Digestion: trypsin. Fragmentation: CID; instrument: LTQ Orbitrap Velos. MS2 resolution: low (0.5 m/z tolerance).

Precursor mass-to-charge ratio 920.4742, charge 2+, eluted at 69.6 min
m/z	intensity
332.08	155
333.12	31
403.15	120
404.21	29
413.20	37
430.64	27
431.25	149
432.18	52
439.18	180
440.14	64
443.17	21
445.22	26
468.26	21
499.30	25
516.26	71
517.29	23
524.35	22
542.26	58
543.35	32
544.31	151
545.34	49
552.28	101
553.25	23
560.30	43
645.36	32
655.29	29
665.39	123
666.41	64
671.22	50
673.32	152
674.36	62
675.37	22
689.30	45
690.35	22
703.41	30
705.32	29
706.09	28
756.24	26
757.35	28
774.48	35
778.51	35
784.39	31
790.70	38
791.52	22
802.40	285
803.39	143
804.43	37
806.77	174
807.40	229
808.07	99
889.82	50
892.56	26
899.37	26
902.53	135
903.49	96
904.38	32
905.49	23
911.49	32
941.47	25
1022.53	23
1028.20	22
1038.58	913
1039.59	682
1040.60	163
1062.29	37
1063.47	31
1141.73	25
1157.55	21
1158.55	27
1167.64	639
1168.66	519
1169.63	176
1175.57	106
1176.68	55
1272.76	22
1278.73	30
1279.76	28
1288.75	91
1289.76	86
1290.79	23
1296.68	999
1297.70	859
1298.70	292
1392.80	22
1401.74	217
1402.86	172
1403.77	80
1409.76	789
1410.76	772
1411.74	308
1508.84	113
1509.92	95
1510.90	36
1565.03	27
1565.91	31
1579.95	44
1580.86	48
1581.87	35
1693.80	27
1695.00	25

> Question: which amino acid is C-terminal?
The residue is lysine (K).

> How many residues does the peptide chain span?
The peptide has 15 residues.

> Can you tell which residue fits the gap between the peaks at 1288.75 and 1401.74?
With a residue mass of 113.08, leucine or isoleucine (L/I) matches the gap of 112.99.

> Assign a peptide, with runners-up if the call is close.
MEAVIEEPYILIYEK
ID confidence: 0.99
Competing matches: -

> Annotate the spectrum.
{"332.08": "b3", "403.15": "a4", "413.20": "b4-H2O", "431.25": "b4", "432.18": "b4 isotope", "439.18": "y3", "440.14": "y3 isotope", "516.26": "a5", "544.31": "b5", "545.34": "b5 isotope", "552.28": "y4", "553.25": "y4 isotope", "645.36": "a6", "655.29": "b6-H2O", "665.39": "y5", "666.41": "y5 isotope", "673.32": "b6", "674.36": "b6 isotope", "778.51": "y6", "784.39": "b7-H2O", "802.40": "b7", "803.39": "b7 isotope", "899.37": "b8", "911.49": "precursor-H2O++", "941.47": "y7", "1038.58": "y8", "1039.59": "y8 isotope", "1157.55": "b10-H2O", "1167.64": "y9", "1168.66": "y9 isotope", "1175.57": "b10", "1176.68": "b10 isotope", "1278.73": "y10-H2O", "1279.76": "y10-H2O isotope", "1288.75": "b11", "1289.76": "b11 isotope", "1296.68": "y10", "1297.70": "y10 isotope", "1392.80": "y11-NH3", "1401.74": "b12", "1402.86": "b12 isotope", "1409.76": "y11", "1410.76": "y11 isotope", "1508.84": "y12", "1509.92": "y12 isotope", "1579.95": "y13", "1580.86": "y13 isotope", "1693.80": "b14", "1695.00": "b14 isotope"}

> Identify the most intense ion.
The ion y10 accounts for m/z 1296.68: the last 10 residues (EEPYILIYEK), charge 1+.

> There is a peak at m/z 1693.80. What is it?
The ion observed at m/z 1693.80 is b14. It represents the first 14 residues (MEAVIEEPYILIYE), charge 1+.

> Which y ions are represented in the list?
y3, y4, y5, y6, y7, y8, y9, y10, y11, y12 and y13.